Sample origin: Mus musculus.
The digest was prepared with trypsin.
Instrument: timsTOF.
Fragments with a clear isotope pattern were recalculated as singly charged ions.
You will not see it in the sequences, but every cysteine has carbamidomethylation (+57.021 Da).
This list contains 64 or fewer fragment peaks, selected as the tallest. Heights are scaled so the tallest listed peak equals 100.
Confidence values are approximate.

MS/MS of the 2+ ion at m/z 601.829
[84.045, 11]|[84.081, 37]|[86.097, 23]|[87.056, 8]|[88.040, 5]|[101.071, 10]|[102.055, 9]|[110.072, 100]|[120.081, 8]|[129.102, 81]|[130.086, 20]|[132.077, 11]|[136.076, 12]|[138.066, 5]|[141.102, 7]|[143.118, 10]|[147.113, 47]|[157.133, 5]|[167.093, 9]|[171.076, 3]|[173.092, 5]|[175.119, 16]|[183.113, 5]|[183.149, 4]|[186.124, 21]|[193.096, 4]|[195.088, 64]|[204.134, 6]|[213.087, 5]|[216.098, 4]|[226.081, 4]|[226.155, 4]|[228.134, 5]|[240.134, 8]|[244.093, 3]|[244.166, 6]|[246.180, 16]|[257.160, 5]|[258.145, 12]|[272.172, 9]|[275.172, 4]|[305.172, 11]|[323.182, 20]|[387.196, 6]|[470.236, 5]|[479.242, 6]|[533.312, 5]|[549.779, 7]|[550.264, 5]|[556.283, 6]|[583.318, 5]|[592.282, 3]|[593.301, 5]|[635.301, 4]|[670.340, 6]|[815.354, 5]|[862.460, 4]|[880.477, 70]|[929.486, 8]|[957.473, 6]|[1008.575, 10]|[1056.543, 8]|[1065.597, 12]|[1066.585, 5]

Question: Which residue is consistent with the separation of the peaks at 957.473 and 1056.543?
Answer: Observed 99.070, residue mass 99.068, matched to valine (V).

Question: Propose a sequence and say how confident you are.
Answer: HGKPISSSYVK - near certain, 99%

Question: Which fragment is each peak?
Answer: imm H (110.072), y1-18 (129.102), y8 (880.477), b2 (195.088), y1 (147.113), imm K-17 (84.081), imm L/I (86.097), internal GK (186.124), b3 (323.182), y1-17 (130.086), y2 (246.180), imm Y (136.076), y10 (1065.597), b3-18 (305.172), y9 (1008.575), a2 (167.093), a9 (929.486), b10 (1056.543), y6 (670.340), b9(2+) (479.242), b9 (957.473), y5 (583.318), b9-18(2+) (470.236), b5 (533.312), internal PISSSY (635.301), internal KP (226.155), y8-18 (862.460)

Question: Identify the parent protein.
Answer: ATP-dependent 6-phosphofructokinase, liver type (Pfkl, P12382), residues 270 to 280.

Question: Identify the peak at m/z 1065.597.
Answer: For m/z 1065.597, the assignment is y10: the last 10 residues (GKPISSSYVK), charge 1+.